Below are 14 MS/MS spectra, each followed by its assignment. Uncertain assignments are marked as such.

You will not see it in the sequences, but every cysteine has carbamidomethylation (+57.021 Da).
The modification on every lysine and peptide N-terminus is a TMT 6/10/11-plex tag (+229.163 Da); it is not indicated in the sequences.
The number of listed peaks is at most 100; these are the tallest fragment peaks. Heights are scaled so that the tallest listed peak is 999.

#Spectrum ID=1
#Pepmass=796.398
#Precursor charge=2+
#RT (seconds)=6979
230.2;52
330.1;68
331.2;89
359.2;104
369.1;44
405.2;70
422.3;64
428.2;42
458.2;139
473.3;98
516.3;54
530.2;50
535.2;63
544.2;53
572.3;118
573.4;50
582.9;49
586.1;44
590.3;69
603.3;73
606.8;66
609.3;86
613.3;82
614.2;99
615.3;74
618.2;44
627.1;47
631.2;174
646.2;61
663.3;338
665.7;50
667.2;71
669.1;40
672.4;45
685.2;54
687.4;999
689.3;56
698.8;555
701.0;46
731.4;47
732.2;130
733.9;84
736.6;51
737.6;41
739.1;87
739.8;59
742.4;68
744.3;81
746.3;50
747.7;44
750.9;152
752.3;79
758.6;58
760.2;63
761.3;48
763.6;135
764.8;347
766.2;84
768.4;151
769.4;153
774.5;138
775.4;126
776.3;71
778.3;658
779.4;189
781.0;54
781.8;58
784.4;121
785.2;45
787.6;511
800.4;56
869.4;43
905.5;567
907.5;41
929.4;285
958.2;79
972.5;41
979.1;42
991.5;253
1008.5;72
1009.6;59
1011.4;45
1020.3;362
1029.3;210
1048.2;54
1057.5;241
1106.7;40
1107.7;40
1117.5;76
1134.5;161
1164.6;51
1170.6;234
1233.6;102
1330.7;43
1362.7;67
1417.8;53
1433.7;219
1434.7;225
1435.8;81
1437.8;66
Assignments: 422.3 (y3 +CSR), 535.2 (y4 +I), 663.3 (y5 +Q), 905.5 (y7 +IE), 1020.3 (y8 +D), 1134.5 (y9 +N), 1233.6 (y10 +V), 359.2 (b1 +E), 458.2 (b2 +V), 572.3 (b3 +N), 687.4 (b4 +D), 800.4 (b5 +I), 929.4 (b6 +E), 1057.5 (b7 +Q), 1170.6 (b8 +I), 1330.7 (b9 +C), 405.2 (y3-NH3), 646.2 (y5-NH3), 1117.5 (y9-NH3), 331.2 (a1), 544.2 (a3), 787.6 (p-H2O++), 573.4 (b3 13C)
Putative peptide: EVNDIEQICSR (very strong)

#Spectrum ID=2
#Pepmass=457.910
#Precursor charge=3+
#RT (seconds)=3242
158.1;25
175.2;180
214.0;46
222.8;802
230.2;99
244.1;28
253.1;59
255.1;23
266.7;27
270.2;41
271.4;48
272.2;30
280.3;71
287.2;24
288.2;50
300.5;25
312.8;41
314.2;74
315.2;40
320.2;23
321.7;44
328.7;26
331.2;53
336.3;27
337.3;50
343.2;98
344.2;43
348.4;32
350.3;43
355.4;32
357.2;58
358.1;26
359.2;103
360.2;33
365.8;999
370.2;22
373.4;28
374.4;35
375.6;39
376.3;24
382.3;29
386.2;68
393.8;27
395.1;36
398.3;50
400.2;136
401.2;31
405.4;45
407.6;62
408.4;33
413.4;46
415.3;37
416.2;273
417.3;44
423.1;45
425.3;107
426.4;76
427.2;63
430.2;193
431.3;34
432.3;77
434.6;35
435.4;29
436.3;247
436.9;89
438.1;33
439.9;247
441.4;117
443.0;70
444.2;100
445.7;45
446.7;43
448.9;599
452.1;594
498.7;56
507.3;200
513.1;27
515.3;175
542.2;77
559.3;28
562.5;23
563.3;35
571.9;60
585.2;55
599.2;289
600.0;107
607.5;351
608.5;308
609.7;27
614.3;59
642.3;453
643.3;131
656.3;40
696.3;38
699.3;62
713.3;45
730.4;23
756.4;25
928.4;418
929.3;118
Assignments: 175.2 (y1 +R), 444.2 (y3 +IR), 222.8 (y3++), 559.3 (y4 +D), 730.4 (y6 +GN), 365.8 (y6++), 430.2 (y7++ +E), 507.3 (y9++ +GP), 359.2 (b1 +E), 416.2 (b2 +G), 642.3 (b4 +PE), 699.3 (b5 +G), 928.4 (b7 +ND), 599.2 (b9++ +IR), 452.1 (p-H2O+++), 360.2 (b1 13C), 417.3 (b2 13C), 643.3 (b4 13C), 929.3 (b7 13C)
Putative peptide: EGPEGNDIRR (very strong)

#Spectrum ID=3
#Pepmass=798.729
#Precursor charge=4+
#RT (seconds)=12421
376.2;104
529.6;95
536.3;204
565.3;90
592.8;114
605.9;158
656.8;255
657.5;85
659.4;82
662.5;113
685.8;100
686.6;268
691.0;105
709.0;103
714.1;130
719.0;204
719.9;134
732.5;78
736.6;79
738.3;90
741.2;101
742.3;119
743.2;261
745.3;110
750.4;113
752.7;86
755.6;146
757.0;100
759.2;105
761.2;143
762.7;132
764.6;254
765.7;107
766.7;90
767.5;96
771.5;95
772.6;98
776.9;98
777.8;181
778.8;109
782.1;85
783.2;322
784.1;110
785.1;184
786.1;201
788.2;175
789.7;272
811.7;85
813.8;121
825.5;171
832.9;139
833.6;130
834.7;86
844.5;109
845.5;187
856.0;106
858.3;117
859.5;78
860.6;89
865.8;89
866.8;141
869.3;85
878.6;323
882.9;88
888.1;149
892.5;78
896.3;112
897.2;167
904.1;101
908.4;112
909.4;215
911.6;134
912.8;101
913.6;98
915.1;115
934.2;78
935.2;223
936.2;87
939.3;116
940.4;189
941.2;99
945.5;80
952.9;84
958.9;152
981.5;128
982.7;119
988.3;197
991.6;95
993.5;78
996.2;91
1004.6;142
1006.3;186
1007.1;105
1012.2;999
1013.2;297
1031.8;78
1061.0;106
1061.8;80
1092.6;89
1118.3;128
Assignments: 376.2 (y1 +K), 783.2 (y9++), 897.2 (y11++ +QV), 1004.6 (y13++ +QS), 764.6 (b9++), 878.6 (b11++ +VE), 935.2 (b12++ +L), 991.6 (b13++ or y4-H2O)
Putative peptide: LIKEELQSQVELLNSFEKK (very strong)

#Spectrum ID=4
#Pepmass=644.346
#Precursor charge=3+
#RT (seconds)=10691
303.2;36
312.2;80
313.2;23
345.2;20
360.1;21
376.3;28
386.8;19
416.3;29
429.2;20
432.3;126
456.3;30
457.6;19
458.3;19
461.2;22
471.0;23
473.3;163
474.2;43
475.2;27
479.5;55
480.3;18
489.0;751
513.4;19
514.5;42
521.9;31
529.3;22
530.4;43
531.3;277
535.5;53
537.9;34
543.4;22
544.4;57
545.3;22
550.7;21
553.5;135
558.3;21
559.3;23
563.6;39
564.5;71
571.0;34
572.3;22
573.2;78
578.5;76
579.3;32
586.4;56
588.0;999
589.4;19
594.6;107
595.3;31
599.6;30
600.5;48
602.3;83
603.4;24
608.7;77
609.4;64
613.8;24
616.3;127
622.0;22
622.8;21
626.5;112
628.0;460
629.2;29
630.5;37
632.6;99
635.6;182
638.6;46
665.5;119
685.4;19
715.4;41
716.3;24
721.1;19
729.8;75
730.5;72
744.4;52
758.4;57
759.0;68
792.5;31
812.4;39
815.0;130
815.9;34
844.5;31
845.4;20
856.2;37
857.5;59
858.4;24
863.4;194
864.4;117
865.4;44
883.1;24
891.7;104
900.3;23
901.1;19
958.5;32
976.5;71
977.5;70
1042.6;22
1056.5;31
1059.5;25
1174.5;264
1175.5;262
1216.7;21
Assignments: 303.2 (y2 +QR), 416.3 (y3 +L), 473.3 (y4 +G), 602.3 (y5 +E), 715.4 (y6 +L), 844.5 (y7 +E), 594.6 (y10++ +LTE), 744.4 (b5), 857.5 (b6 +L), 958.5 (b7 +T), 1216.7 (b9 +EE), 665.5 (b10++ +L), 815.0 (b13++ +EGL), 432.3 (a2), 474.2 (y4 13C), 603.4 (y5 13C), 716.3 (y6 13C), 845.4 (y7 13C), 858.4 (b6 13C)
Putative peptide: ETNGLLTEELEGLQR (strong)

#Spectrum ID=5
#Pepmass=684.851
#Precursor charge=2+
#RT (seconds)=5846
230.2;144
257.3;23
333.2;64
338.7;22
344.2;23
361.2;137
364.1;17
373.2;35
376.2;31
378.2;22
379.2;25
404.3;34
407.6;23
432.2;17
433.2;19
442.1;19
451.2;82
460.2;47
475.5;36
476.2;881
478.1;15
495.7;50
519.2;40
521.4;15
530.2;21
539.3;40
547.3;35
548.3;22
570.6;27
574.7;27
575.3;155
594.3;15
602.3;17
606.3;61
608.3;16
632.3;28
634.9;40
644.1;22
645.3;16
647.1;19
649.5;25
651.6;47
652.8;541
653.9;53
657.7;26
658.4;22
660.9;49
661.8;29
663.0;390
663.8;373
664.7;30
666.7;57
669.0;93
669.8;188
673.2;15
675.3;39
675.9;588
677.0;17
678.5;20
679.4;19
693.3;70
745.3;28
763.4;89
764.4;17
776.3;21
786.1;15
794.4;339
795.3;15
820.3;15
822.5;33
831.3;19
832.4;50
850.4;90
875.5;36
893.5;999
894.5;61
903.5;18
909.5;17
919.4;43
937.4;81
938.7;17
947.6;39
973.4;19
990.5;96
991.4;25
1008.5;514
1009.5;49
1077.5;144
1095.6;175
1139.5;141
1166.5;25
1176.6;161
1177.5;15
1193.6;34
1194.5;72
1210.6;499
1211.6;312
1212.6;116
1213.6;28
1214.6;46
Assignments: 432.2 (y4), 519.2 (y5 +S), 606.3 (y6 +S), 693.3 (y7 +S), 794.4 (y8 +T), 893.5 (y9 +V), 1008.5 (y10 +D), 476.2 (b2 +MD), 575.3 (b3 +V), 763.4 (b5 +TS), 850.4 (b6 +S), 937.4 (b7 +S), 1095.6 (b9 +AS), 1194.5 (b10 +V), 344.2 (y3-NH3), 675.3 (y7-H2O), 776.3 (y8-H2O), 875.5 (y9-H2O), 658.4 (b4-H2O), 745.3 (b5-H2O), 832.4 (b6-H2O), 919.4 (b7-H2O), 1077.5 (b9-H2O), 1176.6 (b10-H2O), 333.2 (a1), 547.3 (a3), 361.2 (y3 or b1), 990.5 (b8-H2O or y10-H2O), 675.9 (p-H2O++), 764.4 (b5 13C), 795.3 (y8 13C), 894.5 (y9 13C), 1009.5 (y10 13C), 1177.5 (b10-H2O 13C)
Putative peptide: MDVTSSSASVR (very strong)

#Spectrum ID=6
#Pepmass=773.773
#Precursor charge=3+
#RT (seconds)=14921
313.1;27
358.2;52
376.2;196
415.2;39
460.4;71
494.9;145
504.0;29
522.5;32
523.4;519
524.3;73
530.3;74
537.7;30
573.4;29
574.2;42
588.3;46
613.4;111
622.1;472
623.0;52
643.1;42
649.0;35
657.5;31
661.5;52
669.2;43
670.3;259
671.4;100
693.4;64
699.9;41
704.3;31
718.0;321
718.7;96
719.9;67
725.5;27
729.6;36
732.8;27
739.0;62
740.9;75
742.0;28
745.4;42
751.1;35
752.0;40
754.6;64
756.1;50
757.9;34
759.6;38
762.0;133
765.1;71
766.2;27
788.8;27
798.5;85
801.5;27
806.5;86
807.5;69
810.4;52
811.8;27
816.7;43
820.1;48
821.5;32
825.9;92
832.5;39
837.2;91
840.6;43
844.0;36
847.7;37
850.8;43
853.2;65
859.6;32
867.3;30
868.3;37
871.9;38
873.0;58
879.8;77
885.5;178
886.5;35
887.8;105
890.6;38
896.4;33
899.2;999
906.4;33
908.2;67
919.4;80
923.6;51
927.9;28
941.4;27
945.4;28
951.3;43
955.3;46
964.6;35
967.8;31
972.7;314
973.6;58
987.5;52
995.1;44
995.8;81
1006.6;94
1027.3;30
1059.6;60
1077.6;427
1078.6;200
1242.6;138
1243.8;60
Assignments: 376.2 (y1 +K), 523.4 (y2 +F), 670.3 (y3 +F), 798.5 (y4 +Q), 885.5 (y5 +S), 1242.6 (y8 +PFI), 622.1 (y8++), 806.5 (b5), 919.4 (b6 +L), 1006.6 (b7 +S), 1077.6 (b8 +A), 718.0 (b11++ +PFI), 825.9 (b13++ +SQ), 899.2 (b14++ +F), 972.7 (b15++ +F), 524.3 (y2 13C), 671.4 (y3 13C), 886.5 (y5 13C), 1078.6 (b8 13C), 1243.8 (y8 13C)
Putative peptide: TFTLNLSAPFISQFFK (very strong)

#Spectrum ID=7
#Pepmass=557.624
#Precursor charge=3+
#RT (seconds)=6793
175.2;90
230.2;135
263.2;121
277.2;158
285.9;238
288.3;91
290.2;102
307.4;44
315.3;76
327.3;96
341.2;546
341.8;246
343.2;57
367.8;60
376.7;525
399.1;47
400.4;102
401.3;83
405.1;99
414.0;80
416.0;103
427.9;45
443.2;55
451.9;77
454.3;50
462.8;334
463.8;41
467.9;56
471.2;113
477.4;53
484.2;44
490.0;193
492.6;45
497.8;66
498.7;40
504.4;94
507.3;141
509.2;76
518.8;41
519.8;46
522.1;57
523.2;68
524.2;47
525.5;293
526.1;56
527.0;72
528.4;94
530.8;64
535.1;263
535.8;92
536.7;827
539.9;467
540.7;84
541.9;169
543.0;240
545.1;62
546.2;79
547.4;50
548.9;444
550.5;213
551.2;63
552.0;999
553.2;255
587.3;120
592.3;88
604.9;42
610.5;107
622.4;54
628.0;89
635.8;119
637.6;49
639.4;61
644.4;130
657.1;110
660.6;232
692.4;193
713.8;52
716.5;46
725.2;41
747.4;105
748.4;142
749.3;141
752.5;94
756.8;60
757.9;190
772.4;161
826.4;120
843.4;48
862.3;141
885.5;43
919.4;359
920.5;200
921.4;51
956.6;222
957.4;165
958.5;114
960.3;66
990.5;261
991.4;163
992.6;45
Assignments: 175.2 (y1 +R), 288.3 (y2 +I), 587.3 (y4 +WL), 747.4 (y5 +C), 862.3 (y6 +D), 919.4 (y7 +G), 990.5 (y8 +A), 277.2 (b3++ +VSH), 341.2 (b4++ +Q), 752.5 (b5 +A), 376.7 (b5++), 405.1 (b6++ +G), 462.8 (b7++ +D), 543.0 (b8++ +C), 635.8 (b9++ +W), 692.4 (b10++ +L), 552.0 (p-H2O+++), 920.5 (y7 13C), 991.4 (y8 13C)
Putative peptide: VSHQAGDCWLIR (very strong)

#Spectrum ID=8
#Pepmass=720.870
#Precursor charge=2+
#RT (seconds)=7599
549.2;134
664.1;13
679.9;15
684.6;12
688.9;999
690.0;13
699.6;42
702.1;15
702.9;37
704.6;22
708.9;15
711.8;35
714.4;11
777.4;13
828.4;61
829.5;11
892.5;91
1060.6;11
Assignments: 549.2 (y4), 892.5 (b6), 711.8 (p-H2O++)
Putative peptide: SSM[+15.9949]ILDICTR (strong)

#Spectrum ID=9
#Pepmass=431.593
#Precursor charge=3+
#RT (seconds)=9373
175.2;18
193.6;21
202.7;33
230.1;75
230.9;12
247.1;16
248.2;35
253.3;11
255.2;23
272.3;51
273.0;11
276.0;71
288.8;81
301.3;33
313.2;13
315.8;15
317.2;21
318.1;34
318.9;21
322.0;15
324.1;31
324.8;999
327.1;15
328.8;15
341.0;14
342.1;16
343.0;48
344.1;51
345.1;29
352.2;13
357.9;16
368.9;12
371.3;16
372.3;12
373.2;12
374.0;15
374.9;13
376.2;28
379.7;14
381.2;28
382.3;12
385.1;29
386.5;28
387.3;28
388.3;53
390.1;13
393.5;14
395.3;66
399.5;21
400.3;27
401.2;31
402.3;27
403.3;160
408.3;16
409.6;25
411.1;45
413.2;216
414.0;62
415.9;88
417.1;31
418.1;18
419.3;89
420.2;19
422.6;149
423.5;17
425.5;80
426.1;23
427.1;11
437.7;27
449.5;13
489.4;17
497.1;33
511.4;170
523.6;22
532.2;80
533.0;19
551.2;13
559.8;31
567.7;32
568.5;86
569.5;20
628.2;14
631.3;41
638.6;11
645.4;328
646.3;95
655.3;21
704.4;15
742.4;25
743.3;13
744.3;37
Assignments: 272.3 (y2 +PR), 419.3 (y3 +F), 532.2 (y4 +L), 645.4 (y5 +L), 324.8 (b3++ +RFD), 511.4 (b6++ +LLF), 420.2 (y3 13C), 646.3 (y5 13C)
Putative peptide: RFDLLFPR (very strong)

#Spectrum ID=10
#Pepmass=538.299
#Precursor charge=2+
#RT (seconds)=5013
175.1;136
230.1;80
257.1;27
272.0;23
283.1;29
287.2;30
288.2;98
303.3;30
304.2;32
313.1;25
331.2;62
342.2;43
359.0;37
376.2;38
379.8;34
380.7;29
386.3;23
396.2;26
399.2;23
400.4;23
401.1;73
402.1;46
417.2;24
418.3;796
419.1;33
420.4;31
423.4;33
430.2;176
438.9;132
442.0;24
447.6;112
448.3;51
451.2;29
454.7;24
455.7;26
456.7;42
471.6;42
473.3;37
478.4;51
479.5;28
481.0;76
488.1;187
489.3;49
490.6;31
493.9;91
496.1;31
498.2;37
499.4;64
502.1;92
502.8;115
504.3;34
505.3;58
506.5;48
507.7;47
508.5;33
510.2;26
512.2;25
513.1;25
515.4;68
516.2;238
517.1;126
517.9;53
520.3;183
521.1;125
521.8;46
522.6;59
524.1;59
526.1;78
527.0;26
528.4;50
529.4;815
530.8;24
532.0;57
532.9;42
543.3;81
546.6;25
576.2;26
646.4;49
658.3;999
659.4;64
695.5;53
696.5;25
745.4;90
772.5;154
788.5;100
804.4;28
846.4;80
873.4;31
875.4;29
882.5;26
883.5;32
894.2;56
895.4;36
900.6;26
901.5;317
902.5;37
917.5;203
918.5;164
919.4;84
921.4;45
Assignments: 175.1 (y1 +R), 418.3 (y3 +NE), 646.4 (y5 +LD), 745.4 (y6 +V), 331.2 (b1 +T), 430.2 (b2 +V), 543.3 (b3 +L), 658.3 (b4 +D), 772.5 (b5 +N), 901.5 (b6 +E), 401.1 (y3-NH3), 516.2 (y4-NH3), 883.5 (b6-H2O), 303.3 (a1), 515.4 (a3), 529.4 (p-H2O++), 419.1 (y3 13C), 659.4 (b4 13C), 902.5 (b6 13C)
Putative peptide: TVLDNER (very strong)

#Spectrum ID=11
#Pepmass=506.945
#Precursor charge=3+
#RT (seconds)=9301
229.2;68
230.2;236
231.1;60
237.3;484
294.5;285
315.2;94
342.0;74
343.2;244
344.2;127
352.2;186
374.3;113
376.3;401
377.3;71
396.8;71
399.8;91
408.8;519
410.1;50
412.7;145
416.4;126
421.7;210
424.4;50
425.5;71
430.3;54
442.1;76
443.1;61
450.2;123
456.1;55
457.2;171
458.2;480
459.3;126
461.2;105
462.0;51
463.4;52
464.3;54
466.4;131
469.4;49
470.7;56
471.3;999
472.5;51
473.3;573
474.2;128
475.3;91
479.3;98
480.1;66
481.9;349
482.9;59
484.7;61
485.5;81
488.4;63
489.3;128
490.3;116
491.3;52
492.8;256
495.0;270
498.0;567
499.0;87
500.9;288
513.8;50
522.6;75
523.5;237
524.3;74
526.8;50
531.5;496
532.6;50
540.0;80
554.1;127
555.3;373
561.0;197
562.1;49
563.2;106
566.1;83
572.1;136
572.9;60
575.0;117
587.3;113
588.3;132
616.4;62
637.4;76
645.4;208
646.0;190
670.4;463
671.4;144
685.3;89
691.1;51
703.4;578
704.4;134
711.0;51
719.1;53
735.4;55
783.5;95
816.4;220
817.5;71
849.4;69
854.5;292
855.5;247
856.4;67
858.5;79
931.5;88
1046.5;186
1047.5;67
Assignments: 376.3 (y1 +K), 473.3 (y2 +P), 237.3 (y2++), 588.3 (y3 +D), 931.5 (b5), 466.4 (b5++), 1046.5 (b6 +D), 457.2 (b5-H2O++), 399.8 (b4-H2O++ or y5-H2O++), 408.8 (y5++ or b4++), 572.1 (b7++ or y7++), 685.3 (b3-H2O or y4-H2O), 703.4 (y4 or b3), 816.4 (y5 or b4), 474.2 (y2 13C), 1047.5 (b6 13C)
Putative peptide: FYYIDDPK (moderate); alternatively IAELCDDPK (very weak)

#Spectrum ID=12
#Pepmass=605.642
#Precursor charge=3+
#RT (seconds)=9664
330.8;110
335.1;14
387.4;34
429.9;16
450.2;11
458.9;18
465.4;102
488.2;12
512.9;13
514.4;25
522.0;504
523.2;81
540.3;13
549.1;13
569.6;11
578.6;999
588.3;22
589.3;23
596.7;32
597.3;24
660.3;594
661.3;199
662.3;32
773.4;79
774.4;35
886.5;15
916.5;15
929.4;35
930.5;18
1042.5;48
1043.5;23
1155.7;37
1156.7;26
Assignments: 335.1 (y2 +CR), 450.2 (y3 +D), 660.3 (y5 +PI), 330.8 (y5++), 773.4 (y6 +L), 387.4 (y6++), 886.5 (y7 +L), 488.2 (b2 +EE), 929.4 (b7), 465.4 (b7++), 1042.5 (b8 +L), 522.0 (b8++), 1155.7 (b9 +L), 578.6 (b9++), 661.3 (y5 13C), 774.4 (y6 13C), 930.5 (b7 13C), 1043.5 (b8 13C), 1156.7 (b9 13C)
Putative peptide: EEPSADALLPIDCR (strong)

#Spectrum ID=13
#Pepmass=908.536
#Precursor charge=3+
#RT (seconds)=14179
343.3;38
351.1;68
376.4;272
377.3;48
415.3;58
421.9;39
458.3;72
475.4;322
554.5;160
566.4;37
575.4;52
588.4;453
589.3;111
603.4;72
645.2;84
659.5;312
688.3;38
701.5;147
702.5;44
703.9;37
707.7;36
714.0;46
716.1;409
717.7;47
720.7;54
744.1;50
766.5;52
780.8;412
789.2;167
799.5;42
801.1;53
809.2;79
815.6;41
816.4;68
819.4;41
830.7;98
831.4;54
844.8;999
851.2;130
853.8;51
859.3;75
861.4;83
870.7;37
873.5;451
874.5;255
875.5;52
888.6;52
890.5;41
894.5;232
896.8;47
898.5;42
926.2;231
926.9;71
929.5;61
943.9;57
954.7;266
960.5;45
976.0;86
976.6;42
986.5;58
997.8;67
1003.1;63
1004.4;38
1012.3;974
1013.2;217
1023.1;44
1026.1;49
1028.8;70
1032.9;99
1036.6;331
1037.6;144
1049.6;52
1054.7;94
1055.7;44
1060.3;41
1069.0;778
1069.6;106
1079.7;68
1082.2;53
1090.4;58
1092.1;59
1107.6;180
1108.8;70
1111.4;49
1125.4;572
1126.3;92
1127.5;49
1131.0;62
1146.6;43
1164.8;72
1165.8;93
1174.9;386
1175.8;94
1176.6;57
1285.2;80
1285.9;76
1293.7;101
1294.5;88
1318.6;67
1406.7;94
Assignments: 376.4 (y1 +K), 475.4 (y2 +V), 588.4 (y3 +L), 701.5 (y4 +I), 816.4 (y5 +D), 873.5 (y6 +G), 1036.6 (y7 +Y), 1164.8 (y8 +Q), 1293.7 (y9 +E), 1406.7 (y10 +I), 703.9 (y10++), 343.3 (b1 +L), 415.3 (b3++ +KE), 960.5 (b4 +M), 1107.6 (b5 +F), 554.5 (b5++), 659.5 (b7++ +PI), 716.1 (b8++ +I), 780.8 (b9++ +E), 844.8 (b10++ +Q), 926.2 (b11++ +Y), 954.7 (b12++ +G), 1069.0 (b14++ +DI), 1125.4 (b15++ +L), 1174.9 (b16++ +V), 458.3 (y2-NH3), 799.5 (y5-NH3), 1165.8 (b16-H2O++), 1012.3 (b13++ or y15++), 377.3 (y1 13C), 589.3 (y3 13C), 702.5 (y4 13C), 874.5 (y6 13C), 1037.6 (y7 13C), 1108.8 (b5 13C), 1294.5 (y9 13C)
Putative peptide: LKEMFPIIEQYGDILVK (very strong)

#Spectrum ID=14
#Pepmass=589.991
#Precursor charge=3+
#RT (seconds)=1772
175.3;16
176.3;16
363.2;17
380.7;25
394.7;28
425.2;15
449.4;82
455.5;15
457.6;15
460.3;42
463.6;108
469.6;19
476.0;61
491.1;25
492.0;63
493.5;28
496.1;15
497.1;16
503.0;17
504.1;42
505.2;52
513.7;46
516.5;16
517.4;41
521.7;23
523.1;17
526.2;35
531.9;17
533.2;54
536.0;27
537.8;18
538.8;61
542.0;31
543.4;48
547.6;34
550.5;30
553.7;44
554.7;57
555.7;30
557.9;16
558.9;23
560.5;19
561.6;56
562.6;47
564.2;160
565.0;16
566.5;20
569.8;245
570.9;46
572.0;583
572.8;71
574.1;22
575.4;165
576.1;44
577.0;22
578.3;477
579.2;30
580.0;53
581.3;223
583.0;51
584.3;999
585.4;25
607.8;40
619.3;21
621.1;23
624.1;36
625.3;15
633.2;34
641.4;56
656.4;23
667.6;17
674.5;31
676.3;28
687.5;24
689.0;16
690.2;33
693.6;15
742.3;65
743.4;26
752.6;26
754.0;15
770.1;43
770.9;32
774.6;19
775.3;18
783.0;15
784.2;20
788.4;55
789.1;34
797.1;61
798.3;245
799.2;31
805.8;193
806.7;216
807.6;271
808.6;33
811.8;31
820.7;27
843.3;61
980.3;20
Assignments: 641.4 (y5), 742.3 (y6 +T), 843.3 (y7 +T), 980.3 (y8 +H), 674.5 (b2 +SK), 463.6 (b4++ +NH), 564.2 (b6++ +TT), 584.3 (p-H2O+++), 743.4 (y6 13C)
Putative peptide: SKNHTTHNQSR (very strong)

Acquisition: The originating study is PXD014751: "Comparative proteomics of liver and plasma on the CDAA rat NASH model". Sample organism: Rattus norvegicus. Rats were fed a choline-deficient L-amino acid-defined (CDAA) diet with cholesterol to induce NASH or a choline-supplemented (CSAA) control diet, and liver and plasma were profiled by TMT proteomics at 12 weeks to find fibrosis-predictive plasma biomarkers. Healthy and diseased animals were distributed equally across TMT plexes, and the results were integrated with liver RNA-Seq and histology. Enzyme: trypsin. Run on Orbitrap Fusion Lumos, fragmented with CID. Fragments were measured at unit resolution, so match them within 0.5 m/z.